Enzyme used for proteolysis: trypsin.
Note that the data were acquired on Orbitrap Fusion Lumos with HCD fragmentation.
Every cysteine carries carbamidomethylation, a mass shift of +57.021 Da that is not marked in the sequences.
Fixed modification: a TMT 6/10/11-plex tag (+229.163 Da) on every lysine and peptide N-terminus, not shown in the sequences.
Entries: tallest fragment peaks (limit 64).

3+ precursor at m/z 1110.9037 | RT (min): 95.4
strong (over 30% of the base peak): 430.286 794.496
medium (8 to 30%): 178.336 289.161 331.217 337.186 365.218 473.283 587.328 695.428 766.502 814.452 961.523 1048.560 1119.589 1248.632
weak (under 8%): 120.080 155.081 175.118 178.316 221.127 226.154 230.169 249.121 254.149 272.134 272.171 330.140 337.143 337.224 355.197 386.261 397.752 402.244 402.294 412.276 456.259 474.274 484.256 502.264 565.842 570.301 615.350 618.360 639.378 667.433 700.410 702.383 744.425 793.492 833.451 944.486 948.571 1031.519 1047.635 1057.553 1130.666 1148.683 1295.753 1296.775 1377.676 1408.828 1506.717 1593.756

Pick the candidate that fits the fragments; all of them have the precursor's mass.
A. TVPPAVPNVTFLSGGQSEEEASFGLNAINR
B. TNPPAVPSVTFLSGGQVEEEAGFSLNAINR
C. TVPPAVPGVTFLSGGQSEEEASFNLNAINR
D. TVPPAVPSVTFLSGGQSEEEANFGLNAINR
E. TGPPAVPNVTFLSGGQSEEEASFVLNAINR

C, i.e. TVPPAVPGVTFLSGGQSEEEASFNLNAINR.

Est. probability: 90%
What each peak is: immonium F (120.080), int(PG) (155.081), y1 (175.118), int(TF-CO) (221.127), cleaved tag (230.169), int(TF) (249.121), int(VPG) (254.149), y2-NH3 (272.134), y2 (289.161), int(SGGQ) (330.140), b1 (331.217), int(PGVT) (355.197), int(VPPA) (365.218), y3 (402.244), a2 (402.294), b2-H2O (412.276), b2 (430.286), y4-NH3 (456.259), y4 (473.283), int(PGVTF) (502.264), y5-NH3 (570.301), y5 (587.328), int(PGVTFL) (615.350), a5 (667.433), b5 (695.428), y6 (700.410), a6 (766.502), b6 (794.496), y7 (814.452), y8-NH3 (944.486), b8 (948.571), y8 (961.523), y9-NH3 (1031.519), b9 (1047.635), y9 (1048.560), y10 (1119.589), b10-H2O (1130.666), b10 (1148.683), y11 (1248.632), b11 (1295.753), y12 (1377.676), b12 (1408.828), y13 (1506.717), y14 (1593.756)